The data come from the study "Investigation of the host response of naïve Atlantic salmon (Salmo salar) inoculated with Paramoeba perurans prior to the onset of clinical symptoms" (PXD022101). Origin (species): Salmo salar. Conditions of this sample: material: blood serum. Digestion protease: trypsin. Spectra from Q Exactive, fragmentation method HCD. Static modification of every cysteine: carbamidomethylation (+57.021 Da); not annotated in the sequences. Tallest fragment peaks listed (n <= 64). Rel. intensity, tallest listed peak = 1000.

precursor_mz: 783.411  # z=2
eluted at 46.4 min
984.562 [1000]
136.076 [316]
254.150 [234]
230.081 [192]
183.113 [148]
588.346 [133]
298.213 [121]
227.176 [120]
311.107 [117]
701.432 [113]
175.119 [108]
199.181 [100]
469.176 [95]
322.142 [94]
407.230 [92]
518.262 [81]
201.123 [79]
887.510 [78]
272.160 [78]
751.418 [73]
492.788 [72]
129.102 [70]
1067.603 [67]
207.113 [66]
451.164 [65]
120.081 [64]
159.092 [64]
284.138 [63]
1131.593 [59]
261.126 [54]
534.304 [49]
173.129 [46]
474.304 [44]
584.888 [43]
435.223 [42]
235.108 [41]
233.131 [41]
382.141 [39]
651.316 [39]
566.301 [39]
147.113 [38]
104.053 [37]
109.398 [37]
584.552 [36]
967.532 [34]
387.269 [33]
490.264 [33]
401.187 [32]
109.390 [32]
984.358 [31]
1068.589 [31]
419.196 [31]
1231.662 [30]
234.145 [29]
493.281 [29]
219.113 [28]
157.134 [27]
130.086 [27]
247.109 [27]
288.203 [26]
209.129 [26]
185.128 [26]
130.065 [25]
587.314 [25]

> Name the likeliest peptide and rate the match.
LSAYM[+15.9949]PWINSVLR
ID confidence: very strong

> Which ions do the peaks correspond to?
104.053	imm. M
136.076	imm. Y
159.092	imm. W
173.129	a(2)
175.119	y(1)
183.113	b(2)-H2O
201.123	b(2)
207.113	internal AY-CO
235.108	internal AY
254.150	b(3)-H2O
272.160	b(3)
284.138	internal PW
288.203	y(2)
311.107	internal YM[+15.9949]
322.142	internal SAY
382.141	internal AYM[+15.9949]
387.269	y(3)
407.230	a(4)
435.223	b(4)
469.176	internal SAYM[+15.9949]
474.304	y(4)
492.788	y(8)(2+)
518.262	b(5)-CH4SO
534.304	y(9)-CH4SO(2+)
566.301	y(9)(2+)
588.346	y(5)
701.432	y(6)
887.510	y(7)
967.532	y(8)-NH3
984.562	y(8)
1067.603	y(9)-CH4SO
1131.593	y(9)

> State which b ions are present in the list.
b2, b3 and b4.

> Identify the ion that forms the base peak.
m/z 984.562 is y(8): the last 8 residues (PWINSVLR), charge 1+.

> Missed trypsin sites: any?
Count: 0.

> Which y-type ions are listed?
y1, y2, y3, y4, y5, y6, y7, y8 and y9.